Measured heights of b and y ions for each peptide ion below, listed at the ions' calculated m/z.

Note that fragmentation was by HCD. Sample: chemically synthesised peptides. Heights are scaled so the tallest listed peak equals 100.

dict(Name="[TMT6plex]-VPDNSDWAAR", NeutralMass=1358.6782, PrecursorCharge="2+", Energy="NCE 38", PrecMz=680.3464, productMz=[175.119,246.156,317.193,329.239,426.291,503.272,516.231,541.318,618.299,655.361,705.331,742.393,819.374,857.420,934.401,1031.454,1043.500,1114.537,1185.574], i=[44.0,6.0,7.0,95.0,1.0,100.0,3.0,19.0,3.0,3.0,4.0,2.0,37.0,33.0,5.0,64.0,3.0,3.0,4.0], annotation=["y1+","y2+","y3+","b1+","b2+","y4+","y9++","b3+","y5+","b4+","y6+","b5+","y7+","b6+","y8+","y9+","b7+","b8+","b9+"])

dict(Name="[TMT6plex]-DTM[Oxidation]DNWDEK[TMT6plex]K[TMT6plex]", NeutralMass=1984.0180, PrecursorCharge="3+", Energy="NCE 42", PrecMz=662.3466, productMz=[345.197,367.270,376.276,431.792,446.245,489.305,582.345,593.280,639.366,696.880,708.307,733.534,822.350,862.576,977.603], i=[82.0,33.0,63.0,100.0,28.0,12.0,12.0,2.0,34.0,7.0,4.0,5.0,1.0,5.0,7.0], annotation=["b1+","y2++","y1+","y3++","b2+","y4++","y5++","b3+","y6++","y7++","b4+","y2+","b5+","y3+","y4+"])

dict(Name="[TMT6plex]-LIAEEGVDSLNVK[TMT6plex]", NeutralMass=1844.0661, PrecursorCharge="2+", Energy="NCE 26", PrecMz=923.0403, productMz=[343.254,376.276,456.338,527.375,589.387,656.418,785.461,789.503,904.530,941.551,1056.578,1060.620,1189.663,1389.742,1502.826], i=[66.7,66.7,100.0,33.3,33.3,66.7,66.7,100.0,33.3,33.3,100.0,66.7,33.3,66.7,33.3], annotation=["b1+","y1+","b2+","b3+","y3+","b4+","b5+","y5+","y6+","b7+","b8+","y8+","y9+","y11+","y12+"])

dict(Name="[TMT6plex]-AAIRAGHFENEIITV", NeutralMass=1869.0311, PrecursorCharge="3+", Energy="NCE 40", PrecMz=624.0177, productMz=[110.071,118.086,219.134,301.207,372.244,385.248,453.777,485.328,527.311,574.345,591.833,648.854,713.375,769.917,906.547,1425.744], i=[4.0,6.0,29.0,3.0,2.0,1.0,20.0,1.0,7.0,1.0,21.0,46.0,100.0,10.0,1.0,1.0], annotation=["H immonium","y1+","y2+","b1+","b2+","b6++","b7++","b3+","b8++","y5+","b9++","b10++","b11++","b12++","b7+","b11+"])

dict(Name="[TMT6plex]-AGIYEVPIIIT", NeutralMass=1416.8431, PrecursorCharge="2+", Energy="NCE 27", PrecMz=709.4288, productMz=[233.150,346.234,471.313,556.370,634.376,763.419,862.487,959.540,1072.624,1185.708], i=[13.0,2.0,2.0,9.0,2.0,24.0,100.0,1.0,51.0,30.0], annotation=["y2+","y3+","b3+","y5+","b4+","b5+","b6+","b7+","b8+","b9+"])

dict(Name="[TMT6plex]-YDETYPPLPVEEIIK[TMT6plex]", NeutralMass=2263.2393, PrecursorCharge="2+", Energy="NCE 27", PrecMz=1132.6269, productMz=[376.276,393.234,489.360,508.260,602.444,637.303,682.424,731.486,738.351,860.529,901.414,998.467,1056.650,1208.604,1266.787,1363.840,1526.903,1533.767,1627.951,1756.993,1888.978], i=[26.0,6.0,11.0,22.0,8.0,13.0,23.0,5.0,22.0,3.0,100.0,6.0,19.0,13.0,6.0,55.0,4.0,1.0,2.0,2.0,1.0], annotation=["y1+","b1+","y2+","b2+","y3+","b3+","y10++","y4+","b4+","y5+","b5+","b6+","y7+","b8+","y9+","y10+","y11+","b11+","y12+","y13+","b14+"])

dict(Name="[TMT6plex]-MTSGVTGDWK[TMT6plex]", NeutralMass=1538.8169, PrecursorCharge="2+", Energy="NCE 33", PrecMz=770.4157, productMz=[361.211,376.276,418.229,462.258,549.290,562.355,606.312,677.382,705.380,734.403,806.428,835.451,863.449,978.476,991.541,1078.573,1164.556,1179.621], i=[29.0,27.0,3.0,15.0,9.0,100.0,16.0,18.0,19.0,16.0,11.0,24.0,2.0,75.0,12.0,15.0,6.0,25.0], annotation=["b1+","y1+","y5++","b2+","b3+","y2+","b4+","y3+","b5+","y4+","b6+","y5+","b7+","b8+","y7+","y8+","b9+","y9+"])

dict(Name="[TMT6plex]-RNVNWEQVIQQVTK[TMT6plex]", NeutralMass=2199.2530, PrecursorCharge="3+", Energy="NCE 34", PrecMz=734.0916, productMz=[239.165,352.729,357.216,376.276,386.271,416.758,450.256,477.323,514.777,576.392,578.807,599.383,628.341,684.883,704.450,713.426,748.912,812.941,832.509,862.476,899.505,913.000,945.593,1028.547,1044.661,1156.606,1255.674,1368.759], i=[2.0,1.0,3.0,26.0,2.0,2.0,2.0,69.0,23.0,42.0,100.0,2.0,81.0,41.0,36.0,12.0,30.0,24.0,30.0,5.0,2.0,2.0,13.0,5.0,3.0,5.0,5.0,3.0], annotation=["y2++","y4++","b4++","y1+","b1+","y5++","b5++","y2+","b6++","y3+","b7++","b3+","b8++","b9++","y4+","b4+","b10++","b11++","y5+","b12++","b5+","b13++","y6+","b6+","y7+","b7+","b8+","b9+"])

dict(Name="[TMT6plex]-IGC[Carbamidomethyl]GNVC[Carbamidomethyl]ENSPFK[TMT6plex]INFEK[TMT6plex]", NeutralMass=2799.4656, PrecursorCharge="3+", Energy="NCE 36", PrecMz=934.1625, productMz=[343.254,376.276,400.276,505.318,560.306,617.328,618.889,652.387,731.371,740.950,766.430,784.466,830.439,841.488,879.514,961.487,986.024,990.470,1018.029,1035.558,1075.050,1119.512,1121.091,1148.585,1201.106,1213.106,1229.617,1233.555,1236.772,1320.587,1383.840,1480.893,1564.709,1567.925], i=[63.6,100.0,27.3,27.3,18.2,9.1,18.2,27.3,54.5,81.8,90.9,36.4,45.5,27.3,63.6,72.7,18.2,18.2,18.2,18.2,27.3,27.3,18.2,9.1,9.1,27.3,54.5,36.4,9.1,36.4,9.1,27.3,9.1,9.1], annotation=["b1+","y1+","b2+","y2+","b3+","b4+","y6++","y3+","b5+","y8++","y4+","y9++","b6+","y10++","y5+","b13++","y12++","b7+","b14++","y13++","b15++","b8+","y15++","b16++","y16++","b17++","y17++","b9+","y6+","b10+","y7+","y8+","b12+","y9+"])

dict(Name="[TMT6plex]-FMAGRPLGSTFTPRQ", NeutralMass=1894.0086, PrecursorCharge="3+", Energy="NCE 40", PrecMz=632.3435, productMz=[147.076,303.178,377.239,396.723,400.230,445.249,501.278,508.279,530.302,573.818,579.316,624.342,630.346,636.338,648.346,694.376,697.876,748.400,749.394,759.896,792.439,796.926,836.426,893.448,1006.532,1103.584], i=[100.0,11.1,70.4,96.3,50.6,9.9,18.5,74.1,9.9,16.1,72.9,61.7,9.9,62.9,21.0,14.8,59.3,53.1,34.6,16.1,12.3,14.8,25.9,64.2,18.5,72.9], annotation=["y1+","y2+","b1+","b5++","y3+","b6++","y4+","b2+","b8++","b9++","b3+","b10++","y11++","b4+","y5+","y13++","b11++","b12++","y6+","y14++","b5+","b13++","y7+","y8+","y9+","y10+"])